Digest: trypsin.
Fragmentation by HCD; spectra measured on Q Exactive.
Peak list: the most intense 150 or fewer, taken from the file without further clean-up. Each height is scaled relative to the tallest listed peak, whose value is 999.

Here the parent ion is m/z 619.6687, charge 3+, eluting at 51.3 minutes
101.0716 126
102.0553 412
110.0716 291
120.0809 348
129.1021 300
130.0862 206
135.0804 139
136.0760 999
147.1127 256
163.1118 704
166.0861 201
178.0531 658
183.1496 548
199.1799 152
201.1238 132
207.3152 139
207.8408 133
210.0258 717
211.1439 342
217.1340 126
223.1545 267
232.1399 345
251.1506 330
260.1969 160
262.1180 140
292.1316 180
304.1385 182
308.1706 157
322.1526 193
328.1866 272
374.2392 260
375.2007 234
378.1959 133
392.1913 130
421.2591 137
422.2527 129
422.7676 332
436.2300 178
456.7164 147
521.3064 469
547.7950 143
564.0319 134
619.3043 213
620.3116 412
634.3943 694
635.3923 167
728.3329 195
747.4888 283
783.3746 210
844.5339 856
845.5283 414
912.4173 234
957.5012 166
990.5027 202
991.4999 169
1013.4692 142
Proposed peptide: SPHIGQYETPILFNLK
Posterior probability: 99%
Mods: none
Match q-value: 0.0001
Neutral mass: 1855.984 Da
Residues whose order the peaks leave open: S1-H3, I4-Y7
Assigned peaks:
- Q immonium, 101.0716
- E immonium, 102.0553
- H immonium, 110.0716
- F immonium, 120.0809
- y(1)-H2O+, 129.1021
- y(1)-NH3+, 130.0862
- Y immonium, 136.0760
- y(1)+, 147.1127
- internal-PI-CO, 183.1496
- internal-PI, 211.1439
- internal-HI-CO, 223.1545
- internal-HI, 251.1506
- y(2)+, 260.1969
- internal-FN, 262.1180
- internal-QY, 292.1316
- b(3)-H2O+, 304.1385
- internal-HIG, 308.1706
- b(3)+, 322.1526
- y(3)+, 374.2392
- internal-LFN, 375.2007
- b(7)++, 392.1913
- y(7)++, 422.7676
- internal-HIGQ, 436.2300
- b(8)++, 456.7164
- y(4)+, 521.3064
- y(5)+, 634.3943
- y(5)+ iso1, 635.3923
- y(6)+, 747.4888
- b(7)+, 783.3746
- y(7)+, 844.5339
- b(8)+, 912.4173
- b(9)+, 1013.4692